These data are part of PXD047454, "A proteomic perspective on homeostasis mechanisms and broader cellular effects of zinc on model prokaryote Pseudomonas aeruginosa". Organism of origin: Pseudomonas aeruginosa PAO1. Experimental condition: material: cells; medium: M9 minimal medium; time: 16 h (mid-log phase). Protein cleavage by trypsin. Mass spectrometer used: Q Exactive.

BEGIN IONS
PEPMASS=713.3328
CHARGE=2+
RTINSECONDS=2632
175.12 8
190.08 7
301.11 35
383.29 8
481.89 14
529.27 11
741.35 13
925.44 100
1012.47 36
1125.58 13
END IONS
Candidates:
1. DGQLSPSPDEQPR	0.99
Molecular formula: C58H92N18O24
Theoretical neutral mass: 1424.6532 Da
Matched intensity: 83%
Bond coverage: 6 of 12
From protein: Renalase (PA4657, Q9HVD5)
Order not fixed by the main ion series: D1-Q3, P6-S7, P8-D9, E10-P12
Ions assigned: 175.12 is y1, 529.27 is y4, 741.35 is y6, 925.44 is y8, 1012.47 is y9, 301.11 is b3